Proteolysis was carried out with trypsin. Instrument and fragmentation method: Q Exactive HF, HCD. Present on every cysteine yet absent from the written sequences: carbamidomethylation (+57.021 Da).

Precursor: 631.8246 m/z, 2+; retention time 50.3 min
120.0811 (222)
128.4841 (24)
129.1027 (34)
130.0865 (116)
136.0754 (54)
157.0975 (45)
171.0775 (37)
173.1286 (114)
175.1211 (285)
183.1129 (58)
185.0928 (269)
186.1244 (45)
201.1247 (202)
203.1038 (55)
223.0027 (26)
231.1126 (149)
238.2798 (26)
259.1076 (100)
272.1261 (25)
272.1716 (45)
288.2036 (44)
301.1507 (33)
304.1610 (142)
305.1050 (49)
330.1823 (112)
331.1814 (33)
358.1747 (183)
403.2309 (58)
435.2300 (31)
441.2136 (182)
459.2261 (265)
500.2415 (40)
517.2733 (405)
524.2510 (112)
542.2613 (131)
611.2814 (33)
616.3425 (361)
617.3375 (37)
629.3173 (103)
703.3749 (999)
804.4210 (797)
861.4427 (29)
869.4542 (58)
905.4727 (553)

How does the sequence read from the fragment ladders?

For precursor m/z 631.8246 and charge 2+: neutral mass 1261.635 Da.

y ions in order from the C-terminus, measured from water plus a proton (19.018):
y1 175.1211: +156.1033 = R
y2 304.1610: +129.0399 = E
y3 403.2309: +99.0699 = V
y4 517.2733: +114.0424 = N
y5 616.3425: +99.0692 = V
y6 703.3749: +87.0324 = S
y7 804.4210: +101.0461 = T
y8 905.4727: +101.0517 = T
End of the y ladder to MH+: 357.17 = residues not identified by this step

The b series is read from the N-terminus and starts from a proton (1.007):
b2 259.1076: +258.1003 = perhaps E + E
b3 358.1747: +99.0671 = V
b4 459.2261: +101.0514 = T

These steps get as far as [258.1003 Da]VTTSVNVER, leaving the gaps open.

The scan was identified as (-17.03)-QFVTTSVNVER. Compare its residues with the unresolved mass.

258.1003: (-17.03)-QF, 258.100 by calculation
The whole peptide comes to 1261.630 Da, against 1261.635 measured.

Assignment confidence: 0.99
Fragment matches: 120.0811 is immonium F, 173.1286 is int. VT-CO, 175.1211 is y1, 183.1129 is int. VT-H2O, 185.0928 is int. TT-H2O, 201.1247 is int. VT, 203.1038 is int. TT, 231.1126 is a2, 259.1076 is b2, 301.1507 is int. SVN, 304.1610 is y2, 330.1823 is a3, 358.1747 is b3, 403.2309 is y3, 441.2136 is b4-H2O, 459.2261 is b4, 500.2415 is y4-NH3, 517.2733 is y4, 542.2613 is b5-H2O, 616.3425 is y5, 703.3749 is y6, 804.4210 is y7, 905.4727 is y8